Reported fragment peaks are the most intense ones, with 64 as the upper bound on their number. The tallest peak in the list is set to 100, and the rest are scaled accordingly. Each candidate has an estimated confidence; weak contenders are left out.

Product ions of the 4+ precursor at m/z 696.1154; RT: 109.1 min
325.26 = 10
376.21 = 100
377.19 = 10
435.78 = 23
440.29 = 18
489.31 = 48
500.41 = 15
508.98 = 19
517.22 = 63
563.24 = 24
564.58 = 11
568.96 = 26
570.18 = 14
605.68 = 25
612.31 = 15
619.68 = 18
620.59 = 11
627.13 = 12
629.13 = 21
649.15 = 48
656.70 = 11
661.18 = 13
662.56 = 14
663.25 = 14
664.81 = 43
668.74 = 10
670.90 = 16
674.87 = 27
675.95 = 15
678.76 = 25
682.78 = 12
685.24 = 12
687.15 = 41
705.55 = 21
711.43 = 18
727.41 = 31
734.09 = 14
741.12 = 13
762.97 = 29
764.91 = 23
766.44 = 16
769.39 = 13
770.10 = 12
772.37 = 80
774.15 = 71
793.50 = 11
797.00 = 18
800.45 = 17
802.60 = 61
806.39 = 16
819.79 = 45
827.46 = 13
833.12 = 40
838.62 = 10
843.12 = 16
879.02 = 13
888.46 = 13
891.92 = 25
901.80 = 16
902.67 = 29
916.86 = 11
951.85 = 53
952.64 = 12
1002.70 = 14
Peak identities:
376.21  y1
377.19  y1 13C
489.31  y2
517.22  b3
649.15  y3
664.81  b11²⁺
685.24  b5
727.41  y10²⁺
762.97  y11²⁺
772.37  b13²⁺
819.79  b14-H2O²⁺
827.46  y12²⁺
891.92  y13²⁺
902.67  b15²⁺
951.85  b16²⁺
1002.70  b17²⁺
Interpretation: [+229.1629]-STVPANAEEEAQSLFVTEC[+57.0215]IK[+229.1629] (very strong)
Molecular formula: C115[13C]8H199N27[15N]2O41S
Calculated mass: 2780.4308 Da
Precursor mass error: +0.6 ppm
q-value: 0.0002
Source protein: Dedicator of cytokinesis protein 9 (Dock9, Q8BIK4)
Protein positions: 106-126
Organism: Mus musculus
Neutral mass: 2780.432 Da

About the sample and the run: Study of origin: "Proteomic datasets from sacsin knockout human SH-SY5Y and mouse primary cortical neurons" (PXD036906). Species sampled: Mus musculus. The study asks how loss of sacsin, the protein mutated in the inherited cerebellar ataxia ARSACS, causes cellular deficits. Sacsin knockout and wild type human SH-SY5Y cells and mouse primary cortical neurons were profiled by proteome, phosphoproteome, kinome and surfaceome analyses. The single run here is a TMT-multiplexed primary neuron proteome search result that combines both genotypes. Cleaved with trypsin. Fragmentation: CID. Low-resolution MS/MS; allow 0.5 m/z on fragment masses.